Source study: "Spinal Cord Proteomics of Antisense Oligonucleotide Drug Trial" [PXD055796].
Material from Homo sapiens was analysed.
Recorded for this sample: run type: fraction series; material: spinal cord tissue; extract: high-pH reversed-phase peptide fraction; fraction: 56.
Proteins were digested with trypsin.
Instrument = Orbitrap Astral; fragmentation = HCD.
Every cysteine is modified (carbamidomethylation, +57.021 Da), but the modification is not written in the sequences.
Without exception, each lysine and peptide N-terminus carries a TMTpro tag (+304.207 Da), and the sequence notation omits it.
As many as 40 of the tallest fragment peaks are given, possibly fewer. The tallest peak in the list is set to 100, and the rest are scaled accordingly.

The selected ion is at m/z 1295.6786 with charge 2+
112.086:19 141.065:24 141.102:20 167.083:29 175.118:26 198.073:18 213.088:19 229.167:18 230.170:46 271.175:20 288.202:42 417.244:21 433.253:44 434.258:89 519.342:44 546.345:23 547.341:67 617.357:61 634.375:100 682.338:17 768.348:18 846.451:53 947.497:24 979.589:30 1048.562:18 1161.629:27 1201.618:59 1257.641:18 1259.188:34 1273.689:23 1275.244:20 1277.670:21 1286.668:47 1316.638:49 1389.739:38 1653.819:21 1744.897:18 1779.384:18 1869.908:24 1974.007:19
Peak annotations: 112.086 imm R-NH3 | 175.118 y1 | 213.088 internal PD | 271.175 y2-NH3 | 288.202 y2 | 417.244 y3 | 434.258 b1 | 519.342 a2 | 547.341 b2 | 617.357 y5 | 634.375 b3 | 846.451 b5 | 947.497 b6 | 1161.629 b8 | 1201.618 y10 | 1286.668 parent-H2O²⁺ | 1316.638 y11 | 1389.739 b10 | 1974.007 b15
Ranking:
1. EISPDTTLLDLQNNDISELR, 99%
PTMs: only the fixed ones | Backbone bonds with an ion: 12 of 19 | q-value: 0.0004 | Protein's organism: Homo sapiens | Residues the ladder does not order: P4-D5, T7-L8, L11-D15, I16-S17